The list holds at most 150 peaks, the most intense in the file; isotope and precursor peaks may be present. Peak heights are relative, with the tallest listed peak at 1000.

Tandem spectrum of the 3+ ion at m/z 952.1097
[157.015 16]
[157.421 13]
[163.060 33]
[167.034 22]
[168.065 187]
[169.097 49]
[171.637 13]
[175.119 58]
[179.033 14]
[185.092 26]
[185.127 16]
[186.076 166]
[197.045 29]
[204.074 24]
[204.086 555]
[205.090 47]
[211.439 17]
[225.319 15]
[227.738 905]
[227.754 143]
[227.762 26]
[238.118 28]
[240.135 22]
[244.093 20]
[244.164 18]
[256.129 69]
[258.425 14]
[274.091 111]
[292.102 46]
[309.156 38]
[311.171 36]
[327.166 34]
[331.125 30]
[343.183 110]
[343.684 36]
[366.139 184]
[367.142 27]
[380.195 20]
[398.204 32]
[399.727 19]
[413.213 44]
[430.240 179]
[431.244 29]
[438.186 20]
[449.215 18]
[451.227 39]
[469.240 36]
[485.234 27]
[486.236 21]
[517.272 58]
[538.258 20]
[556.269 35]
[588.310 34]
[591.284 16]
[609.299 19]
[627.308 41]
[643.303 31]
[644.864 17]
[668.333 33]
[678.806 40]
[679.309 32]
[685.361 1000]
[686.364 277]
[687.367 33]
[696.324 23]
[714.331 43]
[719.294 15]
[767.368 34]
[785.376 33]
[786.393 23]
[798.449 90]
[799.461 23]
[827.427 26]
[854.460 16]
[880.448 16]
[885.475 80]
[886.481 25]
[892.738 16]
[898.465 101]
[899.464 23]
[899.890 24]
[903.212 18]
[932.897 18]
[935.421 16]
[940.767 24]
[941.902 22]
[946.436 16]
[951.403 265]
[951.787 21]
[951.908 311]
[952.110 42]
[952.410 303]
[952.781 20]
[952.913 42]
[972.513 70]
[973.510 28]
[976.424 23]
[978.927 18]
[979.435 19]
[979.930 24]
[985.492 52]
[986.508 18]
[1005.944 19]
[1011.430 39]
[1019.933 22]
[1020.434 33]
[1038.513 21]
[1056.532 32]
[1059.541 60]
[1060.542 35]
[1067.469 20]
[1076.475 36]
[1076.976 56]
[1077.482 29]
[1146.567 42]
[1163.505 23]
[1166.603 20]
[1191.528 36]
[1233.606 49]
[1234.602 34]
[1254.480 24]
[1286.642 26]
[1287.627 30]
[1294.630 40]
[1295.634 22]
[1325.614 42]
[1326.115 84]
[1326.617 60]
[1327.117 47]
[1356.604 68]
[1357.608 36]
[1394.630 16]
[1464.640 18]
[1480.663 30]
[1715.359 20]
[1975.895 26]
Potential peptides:
1) AAPASASASALSAGSSSSC[Carbamidomethyl]SSSSSLPASPASR: 99%
Theoretical neutral mass: 2853.3047 Da
Precursor error: +0.9 ppm
Explained intensity: 43%
Cleavages seen: 25 of 31
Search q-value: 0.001
Precursor neutral mass: 2853.307 Da
Order not shown by the fragments: G14-S16, S18-C19, P29-S31
Peak identities: 169.097 AP internal; 175.119 y1+; 185.092 SP internal; 185.127 AL internal; 238.118 PAS-H2O internal; 240.135 b3+; 256.129 PAS internal; 311.171 b4+; 327.166 APAS internal; 343.183 y7++; 343.684 y7++ iso1; 380.195 b5-H2O+; 398.204 b5+; 399.727 y8++; 413.213 y4-NH3+; 430.240 y4+; 431.244 y4+ iso1; 451.227 b6-H2O+; 469.240 b6+; 485.234 PASASA internal; 517.272 y5+; 538.258 b7-H2O+; 556.269 b7+; 588.310 y6+; 609.299 b8-H2O+; 627.308 b8+; 668.333 y7-NH3+; 685.361 y7+; 686.364 y7+ iso1; 687.367 y7+ iso2; 696.324 b9-H2O+; 714.331 b9+; 767.368 b10-H2O+; 785.376 b10+; 798.449 y8+; 880.448 b11-H2O+; 885.475 y9+; 886.481 y9+ iso1; 898.465 b11+; 899.464 b11+ iso1; 899.890 y19++; 935.421 y20++; 946.436 precursor-NH3+++; 952.110 precursor+++; 972.513 y10+; 973.510 y10+ iso1; 978.927 y21++; 979.435 y21++ iso1; 979.930 y21++ iso2; 985.492 b12+; 1038.513 b13-H2O+; 1056.532 b13+; 1059.541 y11+; 1060.542 y11+ iso1; 1146.567 y12+; 1233.606 y13+; 1234.602 y13+ iso1; 1287.627 b16+; 1356.604 y30++; 1480.663 y15+

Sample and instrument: Digestion of the proteins employed trypsin. For these spectra the fragmentation method was HCD.